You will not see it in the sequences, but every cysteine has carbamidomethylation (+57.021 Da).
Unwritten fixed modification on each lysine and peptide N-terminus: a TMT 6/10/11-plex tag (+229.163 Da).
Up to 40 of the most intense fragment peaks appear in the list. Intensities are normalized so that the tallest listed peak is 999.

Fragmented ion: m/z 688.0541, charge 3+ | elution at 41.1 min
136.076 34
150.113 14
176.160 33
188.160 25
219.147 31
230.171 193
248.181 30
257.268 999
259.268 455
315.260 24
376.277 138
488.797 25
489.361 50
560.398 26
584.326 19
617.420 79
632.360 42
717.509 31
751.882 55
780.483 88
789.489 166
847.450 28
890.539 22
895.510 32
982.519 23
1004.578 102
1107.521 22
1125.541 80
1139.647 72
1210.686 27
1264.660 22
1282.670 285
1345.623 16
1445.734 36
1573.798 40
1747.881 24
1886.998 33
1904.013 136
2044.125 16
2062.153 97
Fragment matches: 376.277 = y1 +K | 489.361 = y2 +I | 560.398 = y3 +A | 617.420 = y4 +G | 780.483 = y5 +Y | 895.510 = y6 +D | 789.489 = b3 +SKD | 890.539 = b4 +T | 1004.578 = b5 +N | 584.326 = b6++ +Y | 1282.670 = b7 +D | 1445.734 = b8 +Y | 751.882 = b9++ +G | 1573.798 = b10 +A | 1264.660 = b7-H2O | 2062.153 = precursor | 136.076 = immonium Y | 230.171 = cleaved tag
Likeliest peptide: SKDTNYDYGAIK, probability 99%
PTMs: only the fixed ones
Error: +2.6 ppm
Cleavages seen: 9 of 11
From protein: Extracellular metalloprotease (mpr, P39790)
Neutral mass: 2061.140 Da
Cleavage: one end was not made by the enzyme
Stretches of unproven order: S1-D3

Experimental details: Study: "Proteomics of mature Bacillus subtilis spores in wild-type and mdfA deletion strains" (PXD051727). Sampled organism(s): Bacillus subtilis PY79. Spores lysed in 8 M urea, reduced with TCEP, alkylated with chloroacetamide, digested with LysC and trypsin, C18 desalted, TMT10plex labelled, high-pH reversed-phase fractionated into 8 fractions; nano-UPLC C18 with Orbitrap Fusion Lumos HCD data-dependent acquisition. The digestion used trypsin.